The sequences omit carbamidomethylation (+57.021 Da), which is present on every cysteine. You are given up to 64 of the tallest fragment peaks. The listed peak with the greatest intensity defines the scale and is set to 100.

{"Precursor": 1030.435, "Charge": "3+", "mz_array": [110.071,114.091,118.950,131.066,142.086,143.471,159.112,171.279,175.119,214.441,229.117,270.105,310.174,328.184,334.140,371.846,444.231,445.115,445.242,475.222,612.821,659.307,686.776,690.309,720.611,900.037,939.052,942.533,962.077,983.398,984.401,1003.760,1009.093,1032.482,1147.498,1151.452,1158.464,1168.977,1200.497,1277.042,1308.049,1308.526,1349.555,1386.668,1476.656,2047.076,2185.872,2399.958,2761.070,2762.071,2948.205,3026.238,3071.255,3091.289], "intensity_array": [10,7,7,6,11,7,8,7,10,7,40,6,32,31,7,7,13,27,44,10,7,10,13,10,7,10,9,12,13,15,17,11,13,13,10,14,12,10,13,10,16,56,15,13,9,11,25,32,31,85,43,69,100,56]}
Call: (+42.01)-VSVM(+15.99)NTVDTSHEDMIHDAQM(+15.99)DYYGTR (prob. 85%)
Mods: acetylation on the N-terminus, oxidation on M4 and oxidation on M20 | Molecular formula: C127H193N35O49S3 | Calculated mass: 3088.2849 Da | Matched intensity: 41% | Bond coverage: 10 of 25 | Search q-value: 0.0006 | Residues the ladder does not order: N5-T6, V7-D8, T9-I15, H16-M20, Y22-T25
Explained peaks: 2762.071 [y23], 2948.205 [y25], 229.117 [b2], 310.174 [b3-H2O], 2399.958 [y20], 328.184 [b3], 2185.872 [y18], 1308.049 [y22²⁺], 983.398 [y25³⁺], 686.776 [y11²⁺], 1009.093 [precursor-CH4SO³⁺], 1200.497 [y20²⁺], 1158.464 [b20²⁺], 142.086 [b1], 175.119 [y1], 475.222 [b4], 659.307 [y5], 110.071 [immonium H], 690.309 [b6], 334.140 [int SVM(+15.99)], 114.091 [a1]

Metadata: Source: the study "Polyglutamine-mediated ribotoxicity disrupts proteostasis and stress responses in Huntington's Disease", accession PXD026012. The study's record names Homo sapiens and Mus musculus. Experimental condition: method: HCD, Orbitrap MS/MS peak list (MaxQuant). Digestion protease: trypsin. Fragments with a clear isotope pattern were recalculated as singly charged ions.